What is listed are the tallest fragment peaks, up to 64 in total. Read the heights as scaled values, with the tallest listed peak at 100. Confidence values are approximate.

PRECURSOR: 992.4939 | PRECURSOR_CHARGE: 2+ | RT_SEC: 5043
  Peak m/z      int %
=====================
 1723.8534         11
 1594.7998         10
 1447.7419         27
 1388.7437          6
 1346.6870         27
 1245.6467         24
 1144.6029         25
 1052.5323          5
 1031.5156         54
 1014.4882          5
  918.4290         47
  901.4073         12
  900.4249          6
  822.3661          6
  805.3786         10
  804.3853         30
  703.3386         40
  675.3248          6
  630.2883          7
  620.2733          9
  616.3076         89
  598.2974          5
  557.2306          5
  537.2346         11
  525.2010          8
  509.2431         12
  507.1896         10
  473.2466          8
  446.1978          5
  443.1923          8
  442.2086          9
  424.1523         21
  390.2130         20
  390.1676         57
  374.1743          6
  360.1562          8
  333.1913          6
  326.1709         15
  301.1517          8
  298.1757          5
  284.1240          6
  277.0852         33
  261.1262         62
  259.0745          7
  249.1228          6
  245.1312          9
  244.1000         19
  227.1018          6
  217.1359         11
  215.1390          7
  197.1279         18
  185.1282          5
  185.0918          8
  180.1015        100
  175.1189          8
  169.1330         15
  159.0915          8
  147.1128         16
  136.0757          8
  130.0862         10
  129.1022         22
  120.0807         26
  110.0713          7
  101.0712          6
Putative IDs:
1) IM[Oxidation]EFTTTLLNTSPEGWK (confidence 99%)
Mods: oxidation on M2
Chemical formula: C89H138N20O29S
Theoretical neutral mass: 1982.9659 Da
Share of listed intensity explained: 73%
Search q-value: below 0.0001
Protein: DNA-dependent protein kinase catalytic subunit (PRKDC, P78527)
Order not fixed by the main ion series: I1-M2, P13-E14
Fragment matches:
ion	m/z
imm F	120.0807
y1-18	129.1022
y1-17	130.0862
y1	147.1128
imm W	159.0915
int. SP	185.0918
b2-64	197.1279
int. TL	215.1390
int. PE	227.1018
int. FT	249.1228
int. M[Oxidation]E-18	259.0745
b2	261.1262
int. M[Oxidation]E	277.0852
int. PEG	284.1240
b3-64	326.1709
y2	333.1913
b3	390.1676
y3	390.2130
int. M[Oxidation]EF	424.1523
a4	509.2431
int. M[Oxidation]EFT	525.2010
b4	537.2346
y5-18	598.2974
y5	616.3076
b5-18	620.2733
y6	703.3386
y7	804.3853
b7-18	822.3661
y8-18	900.4249
y8-17	901.4073
y8	918.4290
y9-17	1014.4882
y9	1031.5156
y10	1144.6029
y11	1245.6467
y12	1346.6870
y13	1447.7419
y14	1594.7998
y15	1723.8534

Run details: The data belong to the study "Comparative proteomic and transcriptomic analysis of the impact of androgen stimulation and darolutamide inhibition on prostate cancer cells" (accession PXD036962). Organism of origin: Homo sapiens. Conditions of this sample: strain: VCaP; material: prostate cancer cell line. The protease here was trypsin. MS2 spectra: HCD, acquired on Q Exactive Plus.